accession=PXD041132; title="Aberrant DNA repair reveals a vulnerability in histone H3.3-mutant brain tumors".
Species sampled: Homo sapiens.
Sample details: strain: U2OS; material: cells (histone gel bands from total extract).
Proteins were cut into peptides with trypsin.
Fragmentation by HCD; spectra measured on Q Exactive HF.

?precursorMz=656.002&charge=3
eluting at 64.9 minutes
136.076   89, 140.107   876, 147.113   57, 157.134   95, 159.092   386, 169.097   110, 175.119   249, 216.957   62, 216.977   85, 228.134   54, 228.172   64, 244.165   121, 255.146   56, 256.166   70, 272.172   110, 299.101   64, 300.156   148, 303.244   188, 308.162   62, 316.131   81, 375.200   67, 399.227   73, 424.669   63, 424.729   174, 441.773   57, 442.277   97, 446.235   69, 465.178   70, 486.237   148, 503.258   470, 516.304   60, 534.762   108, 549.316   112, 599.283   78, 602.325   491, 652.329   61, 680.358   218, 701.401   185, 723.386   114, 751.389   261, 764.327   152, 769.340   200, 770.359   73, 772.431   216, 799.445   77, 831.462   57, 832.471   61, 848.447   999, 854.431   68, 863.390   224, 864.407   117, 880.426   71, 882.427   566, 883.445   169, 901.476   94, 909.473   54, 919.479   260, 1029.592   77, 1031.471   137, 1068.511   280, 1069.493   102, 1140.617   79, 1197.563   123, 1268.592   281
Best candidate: K(+56.03)DWYDVK(+56.03)APAMFNIR
Reliability: probable
Modifications: propionylation on K1 and propionylation on K7
Chemical formula: C92H136N22O24S
Matched intensity: 40%
Backbone bonds with an ion: 10 of 14
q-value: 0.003
Source protein: Small ribosomal subunit protein eS1 (RPS3A, P61247)
Protein positions: 28-42
Taxon: Homo sapiens
Order not shown by the fragments: K1-D2, Y4-D5, F12-I14
Assigned peaks: y7 = 848.447, y14-H2O^2 = 882.427, imm. W = 159.092, y6 = 751.389, y8 = 919.479, y1 = 175.119, b6 = 863.390, y5 = 680.358, y7^2 = 424.729, b5 = 764.327, b3 = 486.237, b2 = 300.156, y4 = 549.316, a1 = 157.134, imm. Y = 136.076, int. DVK(+56.03) = 399.227, int. DWY = 465.178